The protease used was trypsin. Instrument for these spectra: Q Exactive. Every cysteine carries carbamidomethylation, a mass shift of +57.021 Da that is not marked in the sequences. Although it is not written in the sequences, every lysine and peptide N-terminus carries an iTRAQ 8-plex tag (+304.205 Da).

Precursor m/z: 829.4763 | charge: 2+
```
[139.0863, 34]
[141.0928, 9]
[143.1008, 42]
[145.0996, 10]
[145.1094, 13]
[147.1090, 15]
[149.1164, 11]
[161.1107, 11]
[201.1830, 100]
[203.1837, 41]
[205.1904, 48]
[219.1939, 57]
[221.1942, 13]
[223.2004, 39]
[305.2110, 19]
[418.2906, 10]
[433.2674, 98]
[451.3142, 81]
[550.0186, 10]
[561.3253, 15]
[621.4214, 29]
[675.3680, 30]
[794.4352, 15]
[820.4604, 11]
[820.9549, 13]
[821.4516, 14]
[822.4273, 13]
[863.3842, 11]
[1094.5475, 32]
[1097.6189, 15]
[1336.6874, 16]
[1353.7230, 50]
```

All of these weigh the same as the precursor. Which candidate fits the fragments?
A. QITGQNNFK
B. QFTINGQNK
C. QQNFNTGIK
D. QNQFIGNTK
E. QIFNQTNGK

Chosen: C (QQNFNTGIK).

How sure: 0.99
What each peak is: y(1) = 451.3142; y(3) = 621.4214; y(7) = 1097.6189; b(1) = 433.2674; b(2) = 561.3253; b(3) = 675.3680; b(4) = 822.4273; b(7) = 1094.5475; a(4) = 794.4352; p-H2O++ = 820.4604; p-NH3++ = 820.9549; cleaved tag = 305.2110; p-NH3++ M+1 = 821.4516